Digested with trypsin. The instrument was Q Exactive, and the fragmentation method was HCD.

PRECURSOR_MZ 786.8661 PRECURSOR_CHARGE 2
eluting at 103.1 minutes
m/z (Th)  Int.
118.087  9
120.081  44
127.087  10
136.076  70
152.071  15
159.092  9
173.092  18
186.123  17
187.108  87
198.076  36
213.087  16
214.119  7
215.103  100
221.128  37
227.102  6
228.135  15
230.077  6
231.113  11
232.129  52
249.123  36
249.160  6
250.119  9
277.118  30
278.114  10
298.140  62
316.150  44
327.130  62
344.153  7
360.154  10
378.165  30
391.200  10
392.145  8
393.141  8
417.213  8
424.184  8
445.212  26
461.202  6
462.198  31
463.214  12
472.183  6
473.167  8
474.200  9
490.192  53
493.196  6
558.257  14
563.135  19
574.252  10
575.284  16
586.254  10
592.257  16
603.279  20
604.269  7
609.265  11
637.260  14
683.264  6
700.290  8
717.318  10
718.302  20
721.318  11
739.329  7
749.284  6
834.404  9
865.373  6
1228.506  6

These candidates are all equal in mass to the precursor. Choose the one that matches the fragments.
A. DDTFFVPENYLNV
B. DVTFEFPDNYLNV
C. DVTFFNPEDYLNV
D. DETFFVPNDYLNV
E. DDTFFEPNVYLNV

DVTFEFPDNYLNV, choice B. b and y ions matched to peaks: 3 for A, 9 for B, 6 for C, 6 for D and 3 for E.

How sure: almost certain
Peaks accounted for:
118.087,y1
120.081,immonium F
136.076,immonium Y
187.108,a2
213.087,internal-PD
214.119,y2-H2O
215.103,b2
221.128,internal-TF-CO
228.135,internal-LN
230.077,internal-DN
231.113,internal-TF-H2O
232.129,y2
249.123,internal-TF
250.119,internal-NY-CO
277.118,internal-FE
278.114,internal-NY
298.140,b3-H2O
316.150,b3
327.130,internal-PDN
360.154,internal-FPD
378.165,internal-TFE
391.200,internal-NYL
393.141,internal-DNY
424.184,internal-FEF
445.212,b4-H2O
463.214,b4
474.200,internal-FPDN
490.192,internal-PDNY
574.252,b5-H2O
592.257,b5
603.279,internal-PDNYL
717.318,internal-PDNYLN
721.318,b6-H2O
739.329,b6
834.404,y7
1228.506,b10